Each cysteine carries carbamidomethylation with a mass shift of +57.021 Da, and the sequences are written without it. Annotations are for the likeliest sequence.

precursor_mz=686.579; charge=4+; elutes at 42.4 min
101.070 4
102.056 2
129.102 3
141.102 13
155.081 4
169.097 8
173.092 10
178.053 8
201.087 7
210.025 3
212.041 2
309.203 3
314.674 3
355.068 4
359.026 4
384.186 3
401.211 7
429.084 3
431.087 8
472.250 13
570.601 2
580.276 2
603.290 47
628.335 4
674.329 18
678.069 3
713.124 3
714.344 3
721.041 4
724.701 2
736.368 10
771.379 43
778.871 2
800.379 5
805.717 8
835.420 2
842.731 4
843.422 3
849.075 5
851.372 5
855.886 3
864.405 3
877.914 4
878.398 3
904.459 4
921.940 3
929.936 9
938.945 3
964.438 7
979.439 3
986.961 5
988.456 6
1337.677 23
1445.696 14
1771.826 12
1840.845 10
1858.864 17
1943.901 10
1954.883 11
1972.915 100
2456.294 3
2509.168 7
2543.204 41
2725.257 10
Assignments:
  101.07 Q immonium
  102.06 E immonium
  141.10 internal-PA-CO
  169.10 internal-PA
  173.09 a(2)
  201.09 b(2)
  384.19 y(3)-NH3
  401.21 y(3)
  472.25 y(4)
  603.29 y(5)
  674.33 y(6)
  714.34 b(19)+++
  771.38 y(7)
  805.72 y(21)+++
  877.91 b(15)-NH3++
  929.94 b(16)++
  986.96 b(17)++
  1771.83 b(15)
  1840.85 b(16)-H2O
  1858.86 b(16)
  1954.88 b(17)-H2O
  1972.92 b(17)
  2543.20 y(22)
Interpretation: AEQDEMRLELQRSANSNPAMAPRE
Confidence in the match: strong
Modifications: none
Chemical formula: C110H183N37O41S2
Calculated mass: 2742.2814 Da
Explained intensity: 66%
Backbone bonds with an ion: 9 of 23
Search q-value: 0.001

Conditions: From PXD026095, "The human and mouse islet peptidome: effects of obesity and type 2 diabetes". The study's record names Homo sapiens and Mus musculus. Take into account that no protease digestion was applied to these peptides. Spectra from Q Exactive.